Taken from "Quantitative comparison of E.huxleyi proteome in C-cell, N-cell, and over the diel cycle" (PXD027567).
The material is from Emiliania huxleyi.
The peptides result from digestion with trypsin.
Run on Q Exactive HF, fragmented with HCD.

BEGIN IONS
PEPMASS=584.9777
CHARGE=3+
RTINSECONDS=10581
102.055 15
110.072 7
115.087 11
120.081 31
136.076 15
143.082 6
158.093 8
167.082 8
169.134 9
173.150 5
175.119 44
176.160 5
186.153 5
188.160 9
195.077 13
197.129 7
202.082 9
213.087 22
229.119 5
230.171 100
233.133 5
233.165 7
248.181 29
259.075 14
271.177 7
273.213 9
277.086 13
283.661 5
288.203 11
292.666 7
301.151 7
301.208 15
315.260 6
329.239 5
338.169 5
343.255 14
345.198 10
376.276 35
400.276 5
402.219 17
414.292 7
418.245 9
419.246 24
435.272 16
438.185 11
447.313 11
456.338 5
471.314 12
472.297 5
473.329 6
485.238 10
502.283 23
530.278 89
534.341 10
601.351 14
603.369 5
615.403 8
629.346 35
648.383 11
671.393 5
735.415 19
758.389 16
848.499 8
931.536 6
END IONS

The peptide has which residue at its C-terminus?
R, arginine.

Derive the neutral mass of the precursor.
Result 1751.911 Da; calc: (m/z − 1.00728) × 3.

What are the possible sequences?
{"(tmt)-DGQVEM(ox)LSNVFLR": "almost certain, 99%"}

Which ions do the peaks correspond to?
Imm-E = 102.055 | Imm-F = 120.081 | y1-NH3 = 158.093 | y1 = 175.119 | cleaved tag = 230.171 | y2-NH3 = 271.177 | y2 = 288.203 | internal SNV = 301.151 | b1 = 345.198 | b2 = 402.219 | y3-NH3 = 418.245 | y3 = 435.272 | a3 = 502.283 | b3 = 530.278 | y4 = 534.341 | a4 = 601.351 | b4 = 629.346 | y5 = 648.383 | y6 = 735.415 | b5 = 758.389 | y7 = 848.499 | y8-CH4SO = 931.536

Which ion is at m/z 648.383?
m/z: 648.383 | Ion: y5 | Description: the last 5 residues (NVFLR), charge 1+

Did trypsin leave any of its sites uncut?
No, none.

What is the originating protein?
Small nuclear ribonucleoprotein Sm D3 (EMIHUDRAFT_438450, R1BE67), residues 53 to 65.

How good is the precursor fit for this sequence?
Compared with the calculated m/z (584.9766), the error amounts to +1.9 ppm.